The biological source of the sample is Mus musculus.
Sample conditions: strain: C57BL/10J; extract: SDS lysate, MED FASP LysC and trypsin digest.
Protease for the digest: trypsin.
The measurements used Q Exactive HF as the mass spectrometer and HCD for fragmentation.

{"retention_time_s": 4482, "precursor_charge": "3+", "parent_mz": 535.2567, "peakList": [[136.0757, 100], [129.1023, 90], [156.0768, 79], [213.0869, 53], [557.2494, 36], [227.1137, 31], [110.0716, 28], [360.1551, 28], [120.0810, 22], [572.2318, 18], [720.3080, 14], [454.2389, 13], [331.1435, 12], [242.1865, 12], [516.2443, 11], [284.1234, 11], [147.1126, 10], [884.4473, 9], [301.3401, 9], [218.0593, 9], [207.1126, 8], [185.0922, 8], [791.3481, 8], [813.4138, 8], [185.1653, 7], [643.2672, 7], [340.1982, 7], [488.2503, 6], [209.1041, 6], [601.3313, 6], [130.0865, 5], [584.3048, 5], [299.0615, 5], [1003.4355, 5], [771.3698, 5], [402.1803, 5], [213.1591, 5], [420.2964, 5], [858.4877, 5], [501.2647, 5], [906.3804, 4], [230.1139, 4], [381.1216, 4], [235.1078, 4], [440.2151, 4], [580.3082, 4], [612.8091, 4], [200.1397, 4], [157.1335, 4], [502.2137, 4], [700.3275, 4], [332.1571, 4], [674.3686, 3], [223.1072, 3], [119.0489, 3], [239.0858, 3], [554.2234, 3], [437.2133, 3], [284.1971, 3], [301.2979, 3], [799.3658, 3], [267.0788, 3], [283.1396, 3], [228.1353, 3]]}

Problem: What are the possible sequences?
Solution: LKPDFPDAYCNLAH
ID confidence: secure, 99%

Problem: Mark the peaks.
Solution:
H immonium: 110.07
F immonium: 120.08
Y immonium: 136.08
y1+: 156.08
internal PD-CO: 185.09
internal NL-CO: 200.14
internal AY-CO: 207.11
y2-H2O+: 209.10
internal PD: 213.09
internal CN: 218.06
y2+: 227.11
internal NL: 228.14
internal AY: 235.11
internal YC-CO: 239.09
b2+: 242.19
internal YC: 267.08
internal PDA: 284.12
internal CNL: 331.14
y3+: 340.20
internal PDF: 360.16
internal YCN: 381.12
internal CNLA: 402.18
y4-NH3+: 437.21
y4+: 454.24
internal KPDF: 488.25
y9++: 502.21
y5+: 557.25
internal PDFPD: 572.23
b5-NH3+: 584.30
b5+: 601.33
internal PDFPDA: 643.27
y6+: 720.31
y7+: 791.35
b7+: 813.41
b8+: 884.45
y8+: 906.38
y9+: 1003.44

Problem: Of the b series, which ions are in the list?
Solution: b2, b5, b7 and b8.